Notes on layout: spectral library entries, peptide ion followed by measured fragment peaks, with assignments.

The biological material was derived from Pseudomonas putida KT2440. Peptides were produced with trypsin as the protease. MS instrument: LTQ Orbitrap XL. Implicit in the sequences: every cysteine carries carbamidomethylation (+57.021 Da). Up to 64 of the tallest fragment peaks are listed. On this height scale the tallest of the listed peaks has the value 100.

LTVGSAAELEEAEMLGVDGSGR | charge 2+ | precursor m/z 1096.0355
262.084	49	?
342.205	17	?
375.168	60	?
376.194	67	y(4)+
458.269	8	?
488.256	17	?
491.221	38	y(5)+
521.084	99	?
647.308	100	y(7)+
760.392	38	y(8)+
891.434	34	y(9)+
1020.472	22	y(10)+
1091.517	56	y(11)+
1144.544	20	?
1220.553	64	y(12)+
1243.601	8	?
1349.596	69	y(13)+
1462.673	63	y(14)+
1472.724	8	?
1482.740	9	?
1591.718	59	y(15)+
1604.716	33	?
1605.676	9	?
1662.748	50	y(16)+
1703.775	17	?
1733.797	9	y(17)+
Estimated probability: 0.99

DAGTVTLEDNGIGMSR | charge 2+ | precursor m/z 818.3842
159.076	8	a(2)+
187.071	14	b(2)+
210.026	17	?
244.093	11	b(3)+
327.130	58	b(4)-H2O+
345.141	29	b(4)+
398.202	3	?
426.197	24	b(5)-H2O+
450.212	25	y(4)+
734.356	21	y(7)+
827.964	6	?
849.388	23	y(8)+
978.429	55	y(9)+
1091.513	44	y(10)+
1192.561	100	y(11)+
1291.630	25	y(12)+
Estimated probability: 0.99

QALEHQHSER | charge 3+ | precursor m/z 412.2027
86.097	73	L/I immonium
101.072	8	a(1)+
110.072	100	H immonium
115.088	3	?
129.103	32	?
175.119	33	y(1)+
319.655	20	y(5)-H2O++
320.148	27	y(5)-NH3++
391.194	26	y(3)+
397.189	52	y(6)++
400.523	25	?
406.199	81	p-H2O+++
444.195	3	?
452.706	42	y(7)-H2O++
518.254	16	y(8)++
528.252	49	y(4)+
656.314	7	y(5)+
Estimated probability: 0.99

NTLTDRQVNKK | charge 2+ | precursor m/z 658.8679
129.102	93	y(1)-H2O+
147.112	49	y(1)+
175.119	11	?
188.102	17	a(2)+
216.098	25	b(2)+
226.118	7	?
641.348	13	?
649.848	40	?
650.348	100	p-NH3++
772.487	11	y(6)+
928.476	10	b(8)+
955.528	6	?
988.554	7	y(8)+
1042.529	30	b(9)+
1170.624	18	b(10)+
1248.590	6	?
Estimated probability: 0.99